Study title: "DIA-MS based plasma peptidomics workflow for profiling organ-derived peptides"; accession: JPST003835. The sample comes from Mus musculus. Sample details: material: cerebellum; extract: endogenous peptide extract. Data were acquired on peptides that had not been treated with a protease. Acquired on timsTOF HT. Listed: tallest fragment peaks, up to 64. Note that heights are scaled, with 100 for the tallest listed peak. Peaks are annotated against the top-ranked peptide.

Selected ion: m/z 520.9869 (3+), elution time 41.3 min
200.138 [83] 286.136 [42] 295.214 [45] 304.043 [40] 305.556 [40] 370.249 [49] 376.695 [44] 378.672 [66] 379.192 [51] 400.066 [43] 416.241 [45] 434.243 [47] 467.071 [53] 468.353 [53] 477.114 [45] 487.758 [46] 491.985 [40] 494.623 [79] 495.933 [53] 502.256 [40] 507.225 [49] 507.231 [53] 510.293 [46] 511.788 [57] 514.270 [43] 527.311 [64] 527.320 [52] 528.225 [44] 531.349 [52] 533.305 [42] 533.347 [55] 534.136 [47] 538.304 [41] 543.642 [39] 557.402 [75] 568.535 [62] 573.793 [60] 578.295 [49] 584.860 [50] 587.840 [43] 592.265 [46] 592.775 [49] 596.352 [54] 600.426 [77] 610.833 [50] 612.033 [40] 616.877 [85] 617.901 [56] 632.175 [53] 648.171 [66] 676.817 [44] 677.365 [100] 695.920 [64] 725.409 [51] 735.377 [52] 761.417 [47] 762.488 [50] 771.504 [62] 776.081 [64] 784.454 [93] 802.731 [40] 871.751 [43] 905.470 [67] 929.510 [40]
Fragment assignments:
557.402  y5
771.504  y7
596.352  y11^2+
695.920  y13^2+
370.249  b4
533.305  b5
677.365  b7
905.470  b9
468.353  y4-H2O
587.840  y11-NH3^2+
What it could be: {"VAAKYGSLDVAKLLL": "99%"}
Mass error: +6.5 ppm
Share of listed intensity explained: 18%
Source protein: Ankyrin-2 (Ank2, Q8C8R3)
Stretches of unproven order: V1-A2, A3-K4, G6-S7, A11-L15